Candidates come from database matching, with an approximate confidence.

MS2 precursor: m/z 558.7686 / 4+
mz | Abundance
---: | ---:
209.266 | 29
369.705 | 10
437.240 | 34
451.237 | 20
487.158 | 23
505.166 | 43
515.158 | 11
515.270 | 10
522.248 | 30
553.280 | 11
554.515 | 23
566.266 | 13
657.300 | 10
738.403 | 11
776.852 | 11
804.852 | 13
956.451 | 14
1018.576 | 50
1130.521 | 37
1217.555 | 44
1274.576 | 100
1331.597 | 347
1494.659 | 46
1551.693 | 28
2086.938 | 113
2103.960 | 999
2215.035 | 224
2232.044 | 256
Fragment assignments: 956.451 y9, 522.248 y10^2, 1130.521 y11, 1217.555 y12, 1274.576 y13, 1331.597 y14, 1494.659 y15, 1551.693 y16, 804.852 y17^2, 2103.960 y21, 738.403 b7, 369.705 b7^2, 451.237 b8^2, 515.270 y5-NH3, 657.300 y14-H2O^2, 2086.938 y21-NH3, 554.515 precursor-NH3^4, 2232.044 precursor
Potential peptides:
#1 KPRNQGGYGGSSSSSSYGSGRR | strong, 90%
Modified residues: none; Chemical formula: C89H142N34O34; Error: +1.1 ppm; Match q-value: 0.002

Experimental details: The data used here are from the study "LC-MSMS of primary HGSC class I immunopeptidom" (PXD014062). Species of origin: Homo sapiens. Experimental condition: material: ovarian tumor tissue; clinical group: high-grade serous ovarian carcinoma; extract: MHC class I immunoprecipitated peptides (W6/32). No digest: the peptides were measured without adding a protease. MS used: Q Exactive HF.